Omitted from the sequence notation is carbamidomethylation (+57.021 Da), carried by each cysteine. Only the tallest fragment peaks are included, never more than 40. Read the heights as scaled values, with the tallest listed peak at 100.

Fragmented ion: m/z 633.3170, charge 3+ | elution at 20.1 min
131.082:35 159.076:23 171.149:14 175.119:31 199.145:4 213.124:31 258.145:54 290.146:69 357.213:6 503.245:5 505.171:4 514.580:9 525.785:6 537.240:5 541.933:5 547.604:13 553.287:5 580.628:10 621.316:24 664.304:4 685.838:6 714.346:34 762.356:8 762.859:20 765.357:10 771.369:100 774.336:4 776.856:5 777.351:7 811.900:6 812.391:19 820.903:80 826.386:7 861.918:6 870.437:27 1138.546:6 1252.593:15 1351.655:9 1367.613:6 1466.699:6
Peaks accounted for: y1 +R at 175.12, y2 +D at 290.15, y10 2+ at 621.32, y11 2+ +E at 685.84, y12 2+ +G at 714.35, y13 2+ +N at 771.37, y14 2+ +V at 820.90, y14 3+ at 547.60, y15 2+ +V at 870.44, y15 3+ at 580.63, b2 +SA at 159.08, b3 +V at 258.15, b4 +V at 357.21, y6-NH3 at 774.34, y13-NH3 2+ at 762.86, y14-H2O 2+ at 811.90, y14-NH3 2+ at 812.39, y15-NH3 2+ at 861.92, b8-NH3 at 777.35, a2 at 131.08, int. VV-CO at 171.15, int. VV at 199.15
Best candidate: SAVVNGEHVTITERDDR
Confidence: 0.99
Error: +0.1 ppm
Neutral mass: 1896.929 Da
Order not fixed by the main ion series: S1-A2, H8-D15

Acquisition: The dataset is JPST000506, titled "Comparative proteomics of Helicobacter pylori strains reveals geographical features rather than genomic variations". Sample details: organism: Helicobacter pylori. Proteins were digested with trypsin.